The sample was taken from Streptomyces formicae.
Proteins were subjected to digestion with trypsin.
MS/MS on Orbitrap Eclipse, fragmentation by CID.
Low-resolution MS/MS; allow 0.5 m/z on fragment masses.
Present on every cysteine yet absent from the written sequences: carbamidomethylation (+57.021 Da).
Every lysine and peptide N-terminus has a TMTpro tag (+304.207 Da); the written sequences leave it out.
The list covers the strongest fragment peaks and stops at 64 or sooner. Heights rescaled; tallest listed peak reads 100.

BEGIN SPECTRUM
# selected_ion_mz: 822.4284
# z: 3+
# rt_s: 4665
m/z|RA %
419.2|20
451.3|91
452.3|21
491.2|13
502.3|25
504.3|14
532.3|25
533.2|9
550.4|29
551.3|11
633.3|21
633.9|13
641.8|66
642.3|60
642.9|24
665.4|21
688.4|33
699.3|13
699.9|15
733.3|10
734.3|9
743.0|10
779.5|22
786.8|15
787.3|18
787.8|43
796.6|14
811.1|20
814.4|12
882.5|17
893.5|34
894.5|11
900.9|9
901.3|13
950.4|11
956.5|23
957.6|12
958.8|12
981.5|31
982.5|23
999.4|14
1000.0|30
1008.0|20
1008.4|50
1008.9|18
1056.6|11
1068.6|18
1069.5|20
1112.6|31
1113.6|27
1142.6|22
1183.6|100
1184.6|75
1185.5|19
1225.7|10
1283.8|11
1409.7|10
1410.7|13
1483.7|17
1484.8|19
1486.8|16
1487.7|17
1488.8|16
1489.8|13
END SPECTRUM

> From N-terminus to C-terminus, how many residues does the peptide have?
Residue count: 16.

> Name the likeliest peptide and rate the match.
TLTFDVSDPEYNNDVK
Confidence in the match: 0.99

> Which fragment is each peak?
451.3 y1 +K
550.4 y2 +V
665.4 y3 +D
779.5 y4 +N
893.5 y5 +N
1056.6 y6 +Y
641.8 y8^2+ +PE
699.3 y9^2+ +D
1484.8 y10 +S
743.0 y10^2+
882.5 b5
981.5 b6 +V
1068.6 b7 +S
1183.6 b8 +D
1409.7 b10 +PE
786.8 b11^2+ +Y
900.9 b13^2+ +NN
1008.4 b15^2+ +DV
452.3 y1 iso1
551.3 y2 iso1
894.5 y5 iso1
982.5 b6 iso1
1184.6 b8 iso1

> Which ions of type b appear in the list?
b5, b6, b7, b8, b10, b11, b13 and b15.

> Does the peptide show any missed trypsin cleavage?
There are none.

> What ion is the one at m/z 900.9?
The peak at m/z 900.9 is assigned to b13^2+, which represents the first 13 residues (TLTFDVSDPEYNN), charge 2+.

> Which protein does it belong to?
Glycosyl hydrolase (KY5_7052c, A0A291QJS6), residues 89 to 104.